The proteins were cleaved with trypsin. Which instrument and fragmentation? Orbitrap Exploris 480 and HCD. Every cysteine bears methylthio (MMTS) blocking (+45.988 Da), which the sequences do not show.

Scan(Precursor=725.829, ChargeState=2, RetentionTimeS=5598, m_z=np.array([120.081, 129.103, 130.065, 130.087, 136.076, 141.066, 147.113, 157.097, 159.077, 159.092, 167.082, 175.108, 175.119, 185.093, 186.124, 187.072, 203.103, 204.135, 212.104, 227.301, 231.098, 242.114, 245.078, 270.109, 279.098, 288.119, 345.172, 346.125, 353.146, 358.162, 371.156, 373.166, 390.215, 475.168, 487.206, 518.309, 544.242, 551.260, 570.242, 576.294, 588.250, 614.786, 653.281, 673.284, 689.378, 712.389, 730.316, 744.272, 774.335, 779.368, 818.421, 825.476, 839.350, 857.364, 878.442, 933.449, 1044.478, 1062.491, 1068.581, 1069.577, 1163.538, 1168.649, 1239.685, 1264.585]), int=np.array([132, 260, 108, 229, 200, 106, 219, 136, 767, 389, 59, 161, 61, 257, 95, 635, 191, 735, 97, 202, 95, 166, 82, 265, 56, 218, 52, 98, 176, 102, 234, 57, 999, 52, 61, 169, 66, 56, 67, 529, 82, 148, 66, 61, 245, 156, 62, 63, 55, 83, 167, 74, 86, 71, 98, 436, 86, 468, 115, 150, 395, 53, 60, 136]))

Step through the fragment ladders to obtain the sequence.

With m/z 725.829 and charge 2+, the precursor has a neutral mass of 1449.643 Da.

y series, read from the C-terminus, starting from water plus a proton (19.018):
y1 147.113: +128.095 = K
y2 204.135: +57.022 = G
y3 390.215: +186.080 = W
y4 576.294: +186.079 = W
y5 689.378: +113.084 = L/I
y6 818.421: +129.043 = E
y7 933.449: +115.028 = D
y8 1062.491: +129.042 = E
y9 1163.538: +101.047 = T
y10 1264.585: +101.047 = T
Between the last y ion and the whole peptide (MH+): 186.07 = a gap (could be W, or A + D, or E + G, in either order)

b series, read from the N-terminus, starting from a proton (1.007):
b(n) 187.072: +186.065 = a gap (could be W, or A + D, or E + G, in either order)
b(n) 288.119: +101.047 = T

The steps fix (186.065 Da)TTEDELWWGK, where a mass stands for residues that they leave open. Leu and Ile weigh the same, so both are written L.

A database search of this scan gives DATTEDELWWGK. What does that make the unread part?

Gap 186.065 -> DA (186.064)
The whole peptide comes to 1449.641 Da, against 1449.643 measured.

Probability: 99%
Peak identities: 129.103: y1-H2O; 130.087: y1-NH3; 147.113: y1; 159.077: a2; 159.092: Imm-W; 175.108: int. TT-CO; 185.093: int. TT-H2O; 186.124: y2-H2O; 187.072: b2; 203.103: int. TT; 204.135: y2; 231.098: int. TE; 245.078: int. ED; 270.109: b3-H2O; 288.119: b3; 345.172: int. WW-CO; 346.125: int. TED; 358.162: int. DEL; 371.156: b4-H2O; 373.166: int. WW; 390.215: y3; 475.168: int. TEDE; 487.206: int. EDEL; 544.242: int. DELW; 576.294: y4; 689.378: y5; 744.272: b7-H2O; 818.421: y6; 933.449: y7; 1044.478: y8-H2O; 1062.491: y8; 1163.538: y9; 1264.585: y10